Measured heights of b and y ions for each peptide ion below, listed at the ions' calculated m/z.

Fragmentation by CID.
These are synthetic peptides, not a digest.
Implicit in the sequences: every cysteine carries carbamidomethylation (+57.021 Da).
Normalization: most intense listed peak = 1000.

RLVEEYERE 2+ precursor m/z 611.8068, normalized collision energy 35
(270.192, 96) (b2), (298.637, 55) (y4²⁺), (304.162, 315) (y2), (363.159, 27) (y5²⁺), (369.261, 164) (b3), (395.708, 27) (b6²⁺), (433.204, 82) (y3), (460.230, 55) (b7²⁺), (477.214, 55) (y7²⁺), (498.303, 781) (b4),
(533.756, 110) (y8²⁺), (538.280, 1000) (b8²⁺), (596.267, 699) (y4), (627.346, 397) (b5), (725.310, 329) (y5), (790.409, 301) (b6), (854.353, 123) (y6), (919.452, 671) (b7), (953.421, 151) (y7), (1066.505, 219) (y8)

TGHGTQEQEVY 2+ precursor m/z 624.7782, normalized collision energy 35
(182.081, 20) (y1), (281.150, 50) (y2), (420.186, 30) (b8²⁺), (484.707, 390) (b9²⁺), (534.241, 1000) (b10²⁺), (538.251, 10) (y4), (582.263, 30) (b6), (711.306, 40) (b7), (839.364, 50) (b8), (968.407, 120) (b9),
(1067.475, 60) (b10)

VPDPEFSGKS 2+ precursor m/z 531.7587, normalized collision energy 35
(197.128, 30) (b2), (263.137, 40) (y5²⁺), (291.166, 10) (y3), (312.155, 100) (b3), (376.185, 40) (y7²⁺), (378.198, 40) (y4), (409.208, 20) (b4), (433.698, 60) (y8²⁺), (479.237, 20) (b9²⁺), (482.225, 1000) (y9²⁺),
(525.267, 30) (y5), (538.251, 20) (b5), (654.309, 20) (y6), (685.319, 40) (b6), (751.362, 390) (y7), (772.351, 30) (b7), (829.373, 100) (b8), (866.389, 140) (y8), (957.468, 20) (b9), (963.442, 80) (y9)

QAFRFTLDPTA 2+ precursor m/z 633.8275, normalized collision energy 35
(191.103, 20) (y2), (200.103, 10) (b2), (288.155, 650) (y3), (325.674, 30) (b5²⁺), (347.171, 20) (b3), (403.182, 300) (y4), (432.740, 10) (b7²⁺), (460.745, 20) (y8²⁺), (490.253, 80) (b8²⁺), (503.272, 90) (b4),
(516.266, 70) (y5), (534.280, 30) (y9²⁺), (538.780, 90) (b9²⁺), (569.798, 70) (y10²⁺), (589.304, 470) (b10²⁺), (617.314, 160) (y6), (650.341, 40) (b5), (751.389, 90) (b6), (764.383, 50) (y7), (864.473, 420) (b7),
(920.484, 30) (y8), (979.500, 1000) (b8), (1067.552, 50) (y9)

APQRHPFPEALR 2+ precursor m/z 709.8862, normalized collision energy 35
(288.203, 20) (y2), (297.156, 20) (b3), (359.240, 400) (y3), (366.706, 10) (y6²⁺), (415.232, 10) (y7²⁺), (417.722, 20) (b7²⁺), (453.257, 400) (b4), (466.248, 40) (b8²⁺), (483.761, 30) (y8²⁺), (488.283, 20) (y4),
(530.770, 110) (b9²⁺), (561.812, 440) (y9²⁺), (566.288, 200) (b10²⁺), (585.336, 230) (y5), (590.316, 270) (b5), (622.830, 200) (b11²⁺), (625.841, 160) (y10²⁺), (674.368, 110) (y11²⁺), (687.369, 190) (b6), (732.404, 80) (y6),
(829.457, 990) (y7), (834.437, 440) (b7), (931.490, 40) (b8), (966.516, 1000) (y8), (1060.532, 510) (b9), (1122.617, 30) (y9), (1131.569, 60) (b10), (1244.653, 310) (b11)

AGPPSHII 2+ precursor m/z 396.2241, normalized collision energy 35
(226.119, 20) (b3), (323.171, 10) (b4), (330.677, 10) (b7²⁺), (332.195, 1000) (y6²⁺), (360.706, 40) (y7²⁺), (469.277, 10) (y4), (566.330, 80) (y5), (660.346, 20) (b7), (663.382, 30) (y6)

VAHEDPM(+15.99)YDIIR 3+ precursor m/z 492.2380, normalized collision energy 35
(288.203, 40) (y2), (325.151, 30) (b6²⁺), (340.192, 70) (y5²⁺), (398.668, 310) (b7²⁺), (401.287, 80) (y3), (413.710, 20) (y6²⁺), (462.236, 1000) (y7²⁺), (480.200, 120) (b8²⁺), (516.314, 180) (y4), (519.750, 10) (y8²⁺),
(537.714, 100) (b9²⁺), (552.241, 400) (b5), (594.255, 50) (b10²⁺), (649.294, 30) (b6), (650.798, 20) (b11²⁺), (679.377, 260) (y5), (796.329, 70) (b7)

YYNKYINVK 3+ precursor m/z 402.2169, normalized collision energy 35
(147.113, 50) (y1), (246.181, 10) (y2), (318.689, 70) (y5²⁺), (327.134, 110) (b2), (360.224, 150) (y3), (366.671, 20) (b5²⁺), (382.737, 50) (y6²⁺), (423.213, 20) (b6²⁺), (439.758, 1000) (y7²⁺), (441.177, 10) (b3),
(473.308, 180) (y4), (480.235, 10) (b7²⁺), (521.290, 520) (y8²⁺), (529.769, 10) (b8²⁺), (569.272, 30) (b4), (636.372, 80) (y5), (732.335, 30) (b5)

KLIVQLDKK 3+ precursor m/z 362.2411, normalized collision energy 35
(138.108, 500) (y2²⁺), (147.113, 81) (y1), (227.673, 32) (b4²⁺), (242.186, 32) (b2), (252.163, 81) (y4²⁺), (275.208, 210) (y2), (291.702, 81) (b5²⁺), (316.192, 48) (y5²⁺), (348.244, 81) (b6²⁺), (355.270, 113) (b3),
(390.235, 194) (y3), (405.758, 32) (b7²⁺), (422.269, 323) (y7²⁺), (454.339, 290) (b4), (469.805, 65) (b8²⁺), (478.811, 1000) (y8²⁺), (503.319, 484) (y4), (582.397, 81) (b5), (631.377, 48) (y5), (730.446, 32) (y6),
(810.508, 194) (b7)

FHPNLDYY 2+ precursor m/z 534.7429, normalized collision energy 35
(182.081, 380) (y1), (285.135, 70) (b2), (345.145, 240) (y2), (362.674, 10) (b6²⁺), (444.206, 380) (b7²⁺), (460.171, 50) (y3), (496.230, 20) (b4), (609.314, 120) (b5), (724.341, 340) (b6), (784.351, 70) (y6),
(887.405, 1000) (b7)

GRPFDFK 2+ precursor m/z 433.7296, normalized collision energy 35
(147.113, 20) (y1), (214.130, 10) (b2), (294.181, 780) (y2), (573.278, 1000) (b5), (653.329, 20) (y5), (720.346, 50) (b6)

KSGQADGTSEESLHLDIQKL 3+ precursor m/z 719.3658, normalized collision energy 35
(260.197, 60) (y2), (388.255, 20) (y3), (433.758, 60) (y7²⁺), (472.251, 20) (b5), (490.300, 10) (y8²⁺), (501.340, 70) (y4), (533.816, 50) (y9²⁺), (587.278, 90) (b6), (589.252, 40) (b12²⁺), (598.338, 60) (y10²⁺),
(616.366, 80) (y5), (645.794, 20) (b13²⁺), (662.859, 20) (y11²⁺), (706.375, 30) (y12²⁺), (729.451, 60) (y6), (745.348, 20) (b8), (756.899, 30) (y13²⁺), (770.866, 110) (b15²⁺), (785.410, 100) (y14²⁺), (828.379, 530) (b16²⁺),
(832.380, 20) (b9), (842.923, 40) (y15²⁺), (866.509, 130) (y7), (878.442, 60) (y16²⁺), (884.921, 400) (b17²⁺), (948.950, 1000) (b18²⁺), (961.422, 50) (b10), (970.982, 80) (y18²⁺), (979.594, 10) (y8), (1012.998, 110) (b19²⁺),
(1014.498, 320) (y19²⁺), (1066.625, 30) (y9), (1090.465, 40) (b11), (1177.497, 20) (b12), (1290.581, 50) (b13)